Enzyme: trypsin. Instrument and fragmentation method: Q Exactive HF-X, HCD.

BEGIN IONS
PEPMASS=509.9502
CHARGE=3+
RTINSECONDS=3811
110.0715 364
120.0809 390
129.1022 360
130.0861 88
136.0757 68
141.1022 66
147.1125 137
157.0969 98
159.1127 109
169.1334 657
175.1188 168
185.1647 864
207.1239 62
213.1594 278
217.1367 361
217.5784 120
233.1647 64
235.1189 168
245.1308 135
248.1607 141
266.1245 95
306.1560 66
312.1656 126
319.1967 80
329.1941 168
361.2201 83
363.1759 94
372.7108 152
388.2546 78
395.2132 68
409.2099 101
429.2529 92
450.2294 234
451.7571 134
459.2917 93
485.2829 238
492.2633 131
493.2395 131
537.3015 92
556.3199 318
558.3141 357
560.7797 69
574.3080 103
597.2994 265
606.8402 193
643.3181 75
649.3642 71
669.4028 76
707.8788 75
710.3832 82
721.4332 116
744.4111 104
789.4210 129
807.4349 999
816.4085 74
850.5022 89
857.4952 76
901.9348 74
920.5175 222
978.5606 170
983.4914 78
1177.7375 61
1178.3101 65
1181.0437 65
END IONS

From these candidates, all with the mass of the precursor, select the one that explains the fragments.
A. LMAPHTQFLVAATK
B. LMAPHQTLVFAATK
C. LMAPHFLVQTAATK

Answer: B
Counting the matched b and y ions gives 8 for A, 10 for B and 8 for C.

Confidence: 99%
Annotation: 120.0809 Imm-F, 110.0715 Imm-H, 217.1367 a2, 129.1022 y1-18, 558.3141 y10^2, 606.8402 y11^2, 978.5606 y9, 248.1607 y2, 147.1125 y1, 245.1308 b2, 363.1759 int(PHQ), 537.3015 y5, 850.5022 y8, 130.0861 y1-17, 319.1967 y3, 707.8788 y13^2, 395.2132 b4-18, 306.1560 int(APH)
Likely interfering peptide: SVLHHVALLAGVPGR (3+, m/z 509.30): 175.1188 y1, 329.1941 y3, 485.2829 y5, 556.3199 y6, 574.3080 b5, 669.4028 y7, 744.4111 b7, 857.4952 b8